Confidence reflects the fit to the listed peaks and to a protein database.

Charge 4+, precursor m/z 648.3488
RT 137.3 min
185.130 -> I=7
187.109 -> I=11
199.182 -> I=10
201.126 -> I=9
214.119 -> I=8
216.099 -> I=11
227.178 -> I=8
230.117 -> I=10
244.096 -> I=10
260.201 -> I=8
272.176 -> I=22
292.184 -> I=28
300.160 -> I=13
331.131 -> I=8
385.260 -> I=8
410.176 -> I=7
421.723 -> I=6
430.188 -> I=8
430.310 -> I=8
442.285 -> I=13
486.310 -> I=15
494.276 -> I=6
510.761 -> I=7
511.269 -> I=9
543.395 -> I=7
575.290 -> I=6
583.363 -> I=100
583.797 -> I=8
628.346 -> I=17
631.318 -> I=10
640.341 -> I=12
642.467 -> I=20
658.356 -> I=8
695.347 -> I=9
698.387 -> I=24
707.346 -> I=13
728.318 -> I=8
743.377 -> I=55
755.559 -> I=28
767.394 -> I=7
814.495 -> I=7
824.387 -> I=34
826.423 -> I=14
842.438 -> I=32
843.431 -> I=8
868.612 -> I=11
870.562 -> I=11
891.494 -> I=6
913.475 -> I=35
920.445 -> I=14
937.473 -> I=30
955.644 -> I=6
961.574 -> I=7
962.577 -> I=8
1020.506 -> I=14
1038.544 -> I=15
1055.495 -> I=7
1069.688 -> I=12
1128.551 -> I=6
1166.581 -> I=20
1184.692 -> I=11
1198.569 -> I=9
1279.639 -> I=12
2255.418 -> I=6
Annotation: 583.36 (y5+) | 913.48 (y8+) | 824.39 (b7+) | 937.47 (b8+) | 292.18 (y5++) | 698.39 (y6+) | 272.18 (y2+) | 1166.58 (b10+) | 486.31 (y4+) | 826.42 (y22+++) | 1020.51 (b9-H2O+) | 300.16 (internal-IAD) | 640.34 (b11++) | 1279.64 (b11+) | 216.10 (internal-SQ) | 187.11 (internal-VS) | 244.10 (internal-QD) | 230.12 (internal-TQ) | 631.32 (b11-H2O++) | 199.18 (internal-II-CO) | 695.35 (b6+) | 227.18 (internal-II) | 583.80 (b10++) | 385.26 (y3+) | 331.13 (internal-SQD) | 510.76 (b9-H2O++) | 185.13 (internal-IA) | 575.29 (b10-NH3++)
Interpretation: ITHEVDELTQIIADVSQDPTLPR
Confidence in the match: high
Chemical formula: C112H184N30O40; Monoisotopic mass: 2589.3286 Da; Error: +14.5 ppm; Share of listed intensity explained: 54%; Bonds covered: 12 of 22; Source protein: DNA-directed RNA polymerase II subunit RPB9 (POLR2I, P36954)

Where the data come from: organism=Homo sapiens. Sample conditions: strain: HK-2; material: cells. The proteins had been digested by trypsin. Measured on Q Exactive (HCD).